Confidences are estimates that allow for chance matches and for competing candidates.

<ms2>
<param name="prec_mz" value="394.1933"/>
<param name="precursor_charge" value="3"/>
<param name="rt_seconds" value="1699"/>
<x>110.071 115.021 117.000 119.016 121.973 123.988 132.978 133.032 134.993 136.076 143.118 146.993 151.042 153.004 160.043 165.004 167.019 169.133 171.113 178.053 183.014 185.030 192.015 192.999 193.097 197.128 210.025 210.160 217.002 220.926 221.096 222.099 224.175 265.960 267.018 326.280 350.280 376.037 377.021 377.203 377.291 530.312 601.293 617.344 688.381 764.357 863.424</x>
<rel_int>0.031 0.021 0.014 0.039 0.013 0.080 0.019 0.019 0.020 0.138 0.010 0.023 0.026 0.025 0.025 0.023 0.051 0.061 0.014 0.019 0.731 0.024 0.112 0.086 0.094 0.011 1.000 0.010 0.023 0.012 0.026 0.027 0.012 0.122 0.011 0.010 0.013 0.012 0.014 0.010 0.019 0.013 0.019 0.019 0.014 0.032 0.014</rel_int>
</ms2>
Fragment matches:
m/z 377.203: y3 +TEK
m/z 601.293: y5 +SH
m/z 764.357: y6 +Y
m/z 863.424: y7 +V
m/z 193.097: a2
m/z 110.071: immonium H
m/z 136.076: immonium Y
Likeliest peptide: GYPVYSHTEK
Confidence in the match: probable
Molecular formula: C54H77N13O17 | Matched intensity: 11% | Bond coverage: 4 of 9 | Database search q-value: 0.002 | From protein: Glycine N-acyltransferase (Glyat, Q91XE0) | Species: Mus musculus | Residues whose order the peaks leave open: G1-P3, S6-H7, T8-K10

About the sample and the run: Organisms in this study: Acyrthosiphon pisum and Mus musculus. The sample: material: tissue membrane protein fraction (pooled TMT mix of six tissues); tmt channels: kidney, heart, brain, liver, brown adipose tissue, white adipose tissue (2 replicates each), tissue mixture; extract: SDC-ACE enriched de-palmitoylated peptides; method: TMTpro labelling, high pH RP fractionation, Orbitrap Exploris 480, HCD; fraction: high pH fraction 01. enzyme=trypsin. For these spectra the fragmentation method was HCD.